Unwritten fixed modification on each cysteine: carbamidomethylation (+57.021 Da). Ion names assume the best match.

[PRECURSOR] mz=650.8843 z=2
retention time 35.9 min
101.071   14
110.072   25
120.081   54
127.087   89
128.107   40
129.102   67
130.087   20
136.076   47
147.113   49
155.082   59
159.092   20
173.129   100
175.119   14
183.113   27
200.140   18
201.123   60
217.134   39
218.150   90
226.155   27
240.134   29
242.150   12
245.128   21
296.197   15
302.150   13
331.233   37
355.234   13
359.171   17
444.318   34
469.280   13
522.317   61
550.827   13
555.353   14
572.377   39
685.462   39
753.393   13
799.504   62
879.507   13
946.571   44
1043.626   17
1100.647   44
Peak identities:
147.113,y1 +K
218.150,y2 +A
331.233,y3 +I
444.318,y4 +L
572.377,y5 +Q
685.462,y6 +L
799.504,y7 +N
946.571,y8 +F
1043.626,y9 +P
522.317,y9^2+
1100.647,y10 +G
550.827,y10^2+
201.123,b2 +VT
129.102,y1-18
130.087,y1-17
200.140,y2-18
555.353,y5-17
183.113,b2-18
240.134,b3-18
173.129,a2
127.087,GP-28 internal
155.082,GP internal
217.134,PF-28 internal
242.150,LQ internal
245.128,PF internal
302.150,GPF internal
355.234,LQL internal
359.171,PFN internal
469.280,NLQL internal
101.071,immonium Q
120.081,immonium F
Proposed peptide: VTGPFNLQLIAK
Posterior probability: 99%
Molecular formula: C61H101N15O16
Calculated monoisotopic mass: 1299.7551 Da
Explained intensity: 85%
Precursor neutral mass: 1299.754 Da
Cleavage: one end was not made by the enzyme
Residues the ladder does not order: V1-T2

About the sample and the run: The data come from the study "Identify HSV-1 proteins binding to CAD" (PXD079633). This sample is of Homo sapiens origin. The study asks which herpes simplex virus 1 proteins bind the host enzyme CAD, which HSV-1 activates to drive pyrimidine synthesis and RelA deamidation. HEK293T cells expressing Flag-tagged CAD were infected with HSV-1, and CAD complexes were pulled down with anti-Flag beads (IgG beads as control) for LC-MS/MS identification of interacting proteins. Recorded for this sample: strain: HEK293T; material: cell lysate; genotype: overexpression of Flag-tagged CAD; treatment: HSV-1 infection. Cleavage enzyme: trypsin. Data were collected with HCD fragmentation on Q Exactive.